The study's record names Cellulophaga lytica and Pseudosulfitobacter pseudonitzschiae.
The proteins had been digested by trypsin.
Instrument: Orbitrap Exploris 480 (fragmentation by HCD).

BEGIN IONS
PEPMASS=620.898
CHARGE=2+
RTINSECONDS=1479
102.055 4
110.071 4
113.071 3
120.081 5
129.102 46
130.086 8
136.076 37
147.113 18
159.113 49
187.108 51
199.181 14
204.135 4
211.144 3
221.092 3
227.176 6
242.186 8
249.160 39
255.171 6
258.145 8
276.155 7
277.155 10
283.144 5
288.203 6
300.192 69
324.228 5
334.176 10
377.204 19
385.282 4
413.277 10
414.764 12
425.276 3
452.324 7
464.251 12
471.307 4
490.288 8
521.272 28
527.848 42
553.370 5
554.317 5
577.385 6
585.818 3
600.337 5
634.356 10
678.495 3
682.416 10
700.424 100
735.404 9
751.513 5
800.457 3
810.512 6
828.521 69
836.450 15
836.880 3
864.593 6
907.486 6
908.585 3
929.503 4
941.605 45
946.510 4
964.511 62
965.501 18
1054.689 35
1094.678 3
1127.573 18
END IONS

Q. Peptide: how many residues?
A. Length: 11 residues.

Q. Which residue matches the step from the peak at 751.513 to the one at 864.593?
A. Measured gap 113.080 versus residue mass 113.084: a match to leucine or isoleucine (L/I).

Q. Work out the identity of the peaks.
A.
147.113  y1
276.155  y2
377.204  y3
490.288  y4
700.424  y6
828.521  y7
414.764  y7++
941.605  y8
471.307  y8++
1054.689  y9
527.848  y9++
577.385  y10++
187.108  b2
300.192  b3
413.277  b4
751.513  b7
864.593  b8
1094.678  b10
129.102  y1-H2O
130.086  y1-NH3
258.145  y2-H2O
682.416  y6-H2O
810.512  y7-H2O
159.113  a2
385.282  a4
199.181  internal LI-CO
211.144  internal PI
227.176  internal LI
242.186  internal IK
324.228  internal PII
425.276  internal PIIT
452.324  internal LIKP
554.317  internal PIITE
102.055  E immonium

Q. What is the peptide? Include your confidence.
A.
* SVLIKPIITEK: high, 99%